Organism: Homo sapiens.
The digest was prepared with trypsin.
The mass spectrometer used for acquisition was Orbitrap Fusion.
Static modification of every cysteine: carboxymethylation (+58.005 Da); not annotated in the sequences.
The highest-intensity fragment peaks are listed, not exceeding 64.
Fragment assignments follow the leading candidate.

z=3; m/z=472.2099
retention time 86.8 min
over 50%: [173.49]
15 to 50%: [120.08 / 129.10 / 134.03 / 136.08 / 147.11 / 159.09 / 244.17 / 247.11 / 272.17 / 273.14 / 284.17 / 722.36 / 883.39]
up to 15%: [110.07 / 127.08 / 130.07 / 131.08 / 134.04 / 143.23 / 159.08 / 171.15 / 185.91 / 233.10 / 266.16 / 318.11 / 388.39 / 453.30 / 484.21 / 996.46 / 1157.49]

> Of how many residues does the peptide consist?
The peptide is 11 residues long.

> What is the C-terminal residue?
Lysine (K).

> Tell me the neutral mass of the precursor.
Neutral mass: 1413.608 Da; formula: (m/z − 1.00728) × 3.

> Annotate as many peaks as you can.
y1 +K (147.11), y2 +H (284.17), y5 +FYQ (722.36), y6 +C (883.39), y7 +I (996.46), y8 +C (1157.49), b2 +TG (159.08), y1-H2O (129.10), y2-H2O (266.16), a2 (131.08), int(GVC) (318.11), immonium H (110.07), immonium F (120.08), immonium Y (136.08)

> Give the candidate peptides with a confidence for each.
TGVCICFYQHK (confidence 0.99)

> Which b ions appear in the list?
b2.

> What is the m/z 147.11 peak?
The peak at m/z 147.11 is assigned to y1, which represents the last residue (K), charge 1+.